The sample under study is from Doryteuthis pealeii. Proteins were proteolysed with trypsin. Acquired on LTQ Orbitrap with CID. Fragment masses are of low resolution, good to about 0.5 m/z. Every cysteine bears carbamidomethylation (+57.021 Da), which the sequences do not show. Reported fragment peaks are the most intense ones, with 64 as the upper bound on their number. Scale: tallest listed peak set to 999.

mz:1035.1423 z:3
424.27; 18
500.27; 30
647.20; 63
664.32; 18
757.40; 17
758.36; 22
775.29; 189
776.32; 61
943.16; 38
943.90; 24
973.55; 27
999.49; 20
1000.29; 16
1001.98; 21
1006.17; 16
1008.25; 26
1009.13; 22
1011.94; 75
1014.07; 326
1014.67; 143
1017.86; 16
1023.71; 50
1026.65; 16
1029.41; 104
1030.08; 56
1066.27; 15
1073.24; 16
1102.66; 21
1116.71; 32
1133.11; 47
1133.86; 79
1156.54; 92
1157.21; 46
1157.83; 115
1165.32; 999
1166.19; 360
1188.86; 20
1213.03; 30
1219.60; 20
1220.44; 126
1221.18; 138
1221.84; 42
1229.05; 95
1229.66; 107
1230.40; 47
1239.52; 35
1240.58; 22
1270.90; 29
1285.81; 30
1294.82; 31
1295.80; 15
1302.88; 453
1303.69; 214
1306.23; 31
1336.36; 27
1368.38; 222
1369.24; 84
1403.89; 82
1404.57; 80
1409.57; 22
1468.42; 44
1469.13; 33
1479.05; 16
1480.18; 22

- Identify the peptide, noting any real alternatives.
  APEAMFQPSFLGMESAGIHETTYNSIM[+15.9949]K
Certainty: 95%

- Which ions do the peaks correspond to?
  * 973.55 = y(8)
* 1102.66 = y(9)
* 1409.57 = y(12)
* 943.16 = y(17)++
* 1165.32 = y(21)++
* 1229.05 = y(22)++
* 1302.88 = y(23)++
* 1368.38 = y(24)++
* 1403.89 = y(25)++
* 1468.42 = y(26)++
* 500.27 = b(5)
* 647.20 = b(6)
* 775.29 = b(7)
* 1219.60 = b(11)
* 758.36 = b(7)-NH3
* 1156.54 = y(21)-NH3++ or y(21)-H2O++
* 1220.44 = y(22)-H2O++ or y(22)-NH3++
* 1029.41 = precursor-H2O+++
* 776.32 = b(7) iso1

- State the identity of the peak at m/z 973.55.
  m/z 973.55, ion y(8), the last 8 residues (TTYNSIMK), charge 1+.

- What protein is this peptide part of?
  Actin (Q9NC39), residues 168 to 195.